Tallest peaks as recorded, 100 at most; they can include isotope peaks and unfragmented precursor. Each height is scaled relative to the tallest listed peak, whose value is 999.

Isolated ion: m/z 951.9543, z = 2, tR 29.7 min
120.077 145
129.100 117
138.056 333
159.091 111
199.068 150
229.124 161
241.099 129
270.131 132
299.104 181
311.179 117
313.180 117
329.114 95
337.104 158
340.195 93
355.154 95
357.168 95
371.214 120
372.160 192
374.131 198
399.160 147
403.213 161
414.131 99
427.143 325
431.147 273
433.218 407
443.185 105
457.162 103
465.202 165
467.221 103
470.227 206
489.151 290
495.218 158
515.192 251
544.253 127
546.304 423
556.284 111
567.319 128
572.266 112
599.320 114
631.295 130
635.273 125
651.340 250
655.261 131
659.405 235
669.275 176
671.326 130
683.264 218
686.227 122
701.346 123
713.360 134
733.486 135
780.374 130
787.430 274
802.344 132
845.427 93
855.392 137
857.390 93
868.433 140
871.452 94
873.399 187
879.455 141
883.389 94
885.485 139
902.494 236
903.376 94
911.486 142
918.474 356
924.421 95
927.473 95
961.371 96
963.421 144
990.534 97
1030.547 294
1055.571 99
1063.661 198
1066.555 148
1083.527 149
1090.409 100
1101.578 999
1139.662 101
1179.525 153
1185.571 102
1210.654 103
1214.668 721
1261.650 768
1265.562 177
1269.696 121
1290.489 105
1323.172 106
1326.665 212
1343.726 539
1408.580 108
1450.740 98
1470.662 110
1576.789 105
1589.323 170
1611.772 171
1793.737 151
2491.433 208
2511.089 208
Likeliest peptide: DEEWELAQDQLIRNSG
ID confidence: confident, 99%
Chemical formula: C80H123N23O31
Mass error: +9.7 ppm
Matched intensity: 32%
Backbone bonds with an ion: 10 of 15
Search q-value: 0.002
Protein: Polypeptide N-acetylgalactosaminyltransferase 6 (GALNT6, Q8NCL4)
Position in protein: 578-593
Marked peaks: [(433.218, "y4"), (546.304, "y5"), (659.405, "y6"), (787.430, "y7"), (902.494, "y8"), (1030.547, "y9"), (1101.578, "y10"), (1214.668, "y11"), (1343.726, "y12"), (374.131, "b3"), (802.344, "b6"), (873.399, "b7"), (1470.662, "b12"), (885.485, "y8-NH3"), (1083.527, "y10-H2O"), (599.320, "y11-NH3²⁺"), (1326.665, "y12-NH3"), (855.392, "b7-H2O"), (372.160, "int QDQ"), (159.091, "immonium W")]

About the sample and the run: Sampled organism(s): Homo sapiens. Sample conditions: run type: fraction series; strain: IHW09063; material: HLA-homozygous B lymphoblastoid cells; medium: RPMI with 15% fetal bovine serum and sodium pyruvate; extract: HLA-DQ-bound peptides (SPVL3 antibody affinity eluate); fraction: RP-HPLC fraction 22. Digestion enzyme: none used. Data were collected on TripleTOF 5600.